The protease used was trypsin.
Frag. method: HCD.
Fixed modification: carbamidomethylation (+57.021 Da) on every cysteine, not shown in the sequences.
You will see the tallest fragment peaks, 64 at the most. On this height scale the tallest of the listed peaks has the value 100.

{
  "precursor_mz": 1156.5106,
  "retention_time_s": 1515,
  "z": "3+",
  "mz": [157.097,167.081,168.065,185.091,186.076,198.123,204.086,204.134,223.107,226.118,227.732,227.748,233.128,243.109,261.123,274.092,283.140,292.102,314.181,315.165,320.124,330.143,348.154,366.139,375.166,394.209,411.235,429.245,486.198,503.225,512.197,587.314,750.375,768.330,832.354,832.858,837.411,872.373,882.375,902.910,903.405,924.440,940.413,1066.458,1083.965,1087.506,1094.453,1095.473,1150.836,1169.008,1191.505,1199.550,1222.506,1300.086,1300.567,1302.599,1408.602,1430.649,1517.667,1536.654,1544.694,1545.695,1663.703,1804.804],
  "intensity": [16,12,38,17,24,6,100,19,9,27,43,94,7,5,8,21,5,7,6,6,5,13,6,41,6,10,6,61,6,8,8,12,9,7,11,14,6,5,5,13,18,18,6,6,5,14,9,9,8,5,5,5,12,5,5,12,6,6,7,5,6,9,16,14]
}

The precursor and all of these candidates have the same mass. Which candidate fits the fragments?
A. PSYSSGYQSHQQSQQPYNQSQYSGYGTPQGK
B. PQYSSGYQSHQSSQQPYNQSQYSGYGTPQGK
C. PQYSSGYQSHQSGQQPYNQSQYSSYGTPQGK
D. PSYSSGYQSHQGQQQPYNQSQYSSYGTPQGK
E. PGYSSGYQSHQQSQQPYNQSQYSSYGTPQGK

D.

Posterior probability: 0.99
Matched peaks: {"a2": 157.097, "b2-H2O": 167.081, "b2": 185.091, "y2": 204.134, "PQG internal": 283.140, "y3-H2O": 314.181, "y3-NH3": 315.165, "b3-H2O": 330.143, "b3": 348.154, "PYN internal": 375.166, "y4-H2O": 411.235, "y4": 429.245, "QPYN internal": 503.225, "y6": 587.314, "y7": 750.375, "b14 2+": 768.330, "b15 2+": 832.354, "b15 2+ isotope": 832.858, "y8": 837.411, "b16-NH3 2+": 872.373, "y16 2+": 902.910, "y16 2+ isotope": 903.405, "y9": 924.440, "a10": 1066.458, "y10": 1087.506, "b10": 1094.453, "precursor-NH3 3+": 1150.836, "b11": 1222.506, "y12": 1302.599, "y13": 1430.649, "y14": 1544.694, "y14 isotope": 1545.695, "b15": 1663.703, "y16": 1804.804}